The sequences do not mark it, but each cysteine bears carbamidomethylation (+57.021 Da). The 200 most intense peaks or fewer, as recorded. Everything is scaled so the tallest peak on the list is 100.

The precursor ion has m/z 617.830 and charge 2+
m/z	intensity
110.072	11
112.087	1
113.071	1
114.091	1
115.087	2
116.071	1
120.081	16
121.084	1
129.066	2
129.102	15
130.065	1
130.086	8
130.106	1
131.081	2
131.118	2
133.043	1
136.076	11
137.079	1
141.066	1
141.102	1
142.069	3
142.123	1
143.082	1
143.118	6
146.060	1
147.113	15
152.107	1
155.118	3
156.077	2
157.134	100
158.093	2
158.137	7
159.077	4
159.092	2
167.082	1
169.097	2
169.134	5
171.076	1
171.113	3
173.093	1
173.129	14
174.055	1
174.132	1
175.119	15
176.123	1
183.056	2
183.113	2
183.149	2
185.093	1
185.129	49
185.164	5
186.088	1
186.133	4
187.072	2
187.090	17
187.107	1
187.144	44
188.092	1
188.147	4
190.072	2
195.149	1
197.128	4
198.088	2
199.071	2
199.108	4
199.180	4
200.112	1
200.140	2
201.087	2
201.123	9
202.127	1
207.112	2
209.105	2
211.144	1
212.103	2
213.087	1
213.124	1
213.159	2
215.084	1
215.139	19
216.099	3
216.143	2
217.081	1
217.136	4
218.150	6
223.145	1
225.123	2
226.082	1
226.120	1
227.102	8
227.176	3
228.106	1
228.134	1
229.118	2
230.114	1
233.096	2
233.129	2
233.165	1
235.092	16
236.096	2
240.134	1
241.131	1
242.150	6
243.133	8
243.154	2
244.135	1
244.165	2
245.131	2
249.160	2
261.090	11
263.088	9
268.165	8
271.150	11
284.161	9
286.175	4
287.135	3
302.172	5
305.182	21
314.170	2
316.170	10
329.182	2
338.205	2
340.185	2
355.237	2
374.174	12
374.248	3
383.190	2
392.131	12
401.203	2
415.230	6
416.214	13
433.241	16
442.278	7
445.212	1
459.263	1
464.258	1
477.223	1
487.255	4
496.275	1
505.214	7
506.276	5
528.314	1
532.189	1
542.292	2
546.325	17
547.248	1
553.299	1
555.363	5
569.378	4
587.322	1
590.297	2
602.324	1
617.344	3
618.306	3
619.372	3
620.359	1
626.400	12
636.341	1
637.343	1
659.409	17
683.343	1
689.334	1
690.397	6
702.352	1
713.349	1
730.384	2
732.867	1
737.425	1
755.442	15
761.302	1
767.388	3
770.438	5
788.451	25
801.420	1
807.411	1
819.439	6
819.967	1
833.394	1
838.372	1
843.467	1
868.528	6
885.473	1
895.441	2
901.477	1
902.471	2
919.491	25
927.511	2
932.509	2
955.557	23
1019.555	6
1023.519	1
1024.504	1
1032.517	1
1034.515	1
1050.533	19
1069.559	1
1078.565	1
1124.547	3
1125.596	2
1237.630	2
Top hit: AIMMELLQSAK - 0.99
Modified residues: none
Chemical formula: C53H95N13O16S2
Peak assignments: 129.102: y1-H2O; 130.086: y1-NH3; 130.106: y1-H2O 13C; 131.081: internal SA-CO; 141.066: internal SA-H2O; 147.113: y1; 157.134: a2; 158.137: a2 13C; 159.077: internal SA; 185.129: b2; 186.133: b2 13C; 198.088: internal QS-H2O; 199.180: internal LL-CO; 200.140: y2-H2O; 201.123: y2-NH3; 202.127: y2-NH3 13C; 215.139: internal EL-CO; 216.099: internal QS; 216.143: internal EL-CO 13C; 217.136: internal IM-CO; 218.150: y2; 225.123: internal EL-H2O; 227.176: internal LL; 233.096: internal ME-CO; 235.092: internal MM-CO; 236.096: internal MM-CO 13C; 242.150: internal LQ; 243.133: internal EL; 243.154: internal LQ 13C; 244.135: internal EL 13C; 245.131: internal IM; 261.090: internal ME; 263.088: internal MM; 287.135: internal QSA; 305.182: y3; 316.170: b3; 329.182: internal LQS; 355.237: internal LLQ; 374.174: internal MEL; 392.131: internal MME; 415.230: y4-H2O; 416.214: y4-NH3; 433.241: y4; 487.255: internal MELL; 505.214: internal IMME; 528.314: y5-H2O; 546.325: y5; 659.409: y6; 689.334: b6; 770.438: y7-H2O; 788.451: y7; 901.477: y8-H2O; 902.471: y8-NH3; 919.491: y8; 1032.517: y9-H2O; 1050.533: y9

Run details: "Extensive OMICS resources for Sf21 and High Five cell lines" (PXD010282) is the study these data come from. The study's record names Spodoptera frugiperda and Trichoplusia ni. Sample conditions: strain: Sf21; material: cells; extract: tryptic peptides, high pH reversed-phase prefractionated; method: MaxQuant Andromeda peak list, HCD FTMS. Proteins were subjected to digestion with trypsin. Peaks come from MaxQuant's processed lists, in which most multiply charged fragments are given as 1+.